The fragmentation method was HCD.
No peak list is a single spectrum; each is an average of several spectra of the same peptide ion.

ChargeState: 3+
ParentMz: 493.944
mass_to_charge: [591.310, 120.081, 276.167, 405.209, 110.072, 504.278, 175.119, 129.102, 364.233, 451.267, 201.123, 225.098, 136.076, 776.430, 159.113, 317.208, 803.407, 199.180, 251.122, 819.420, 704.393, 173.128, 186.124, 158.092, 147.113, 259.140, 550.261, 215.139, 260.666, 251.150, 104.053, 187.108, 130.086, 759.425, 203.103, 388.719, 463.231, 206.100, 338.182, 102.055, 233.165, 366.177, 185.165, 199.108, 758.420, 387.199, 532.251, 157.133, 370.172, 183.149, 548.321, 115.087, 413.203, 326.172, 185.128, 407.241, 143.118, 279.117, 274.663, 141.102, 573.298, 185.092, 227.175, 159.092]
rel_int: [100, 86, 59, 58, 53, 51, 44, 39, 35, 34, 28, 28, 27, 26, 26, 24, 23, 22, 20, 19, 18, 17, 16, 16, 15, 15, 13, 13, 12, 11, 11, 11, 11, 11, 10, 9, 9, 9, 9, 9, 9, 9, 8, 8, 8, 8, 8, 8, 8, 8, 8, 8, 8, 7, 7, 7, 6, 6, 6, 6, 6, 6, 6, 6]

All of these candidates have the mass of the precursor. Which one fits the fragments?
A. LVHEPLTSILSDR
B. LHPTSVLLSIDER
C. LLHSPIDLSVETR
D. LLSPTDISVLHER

LLHSPIDLSVETR, choice C.

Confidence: 99%
What each peak is:
- 102.055: Imm-E
- 110.072: Imm-H
- 158.092: y(1)-NH3
- 159.113: int(SV-CO)
- 173.128: int(LS-CO)
- 175.119: y(1)
- 185.092: int(SP)
- 187.108: int(SV)
- 199.180: a(2)
- 201.123: int(LS)
- 225.098: int(HS)
- 227.175: b(2)
- 251.150: int(LH)
- 259.140: y(2)-NH3
- 274.663: b(5)^2
- 276.167: y(2)
- 326.172: int(PID)
- 338.182: int(LHS)
- 364.233: b(3)
- 387.199: y(3)-H2O
- 388.719: b(7)^2
- 405.209: y(3)
- 413.203: int(SPID)
- 451.267: b(4)
- 504.278: y(4)
- 548.321: b(5)
- 573.298: y(5)-H2O
- 591.310: y(5)
- 704.393: y(6)
- 758.420: b(7)-H2O
- 776.430: b(7)
- 819.420: y(7)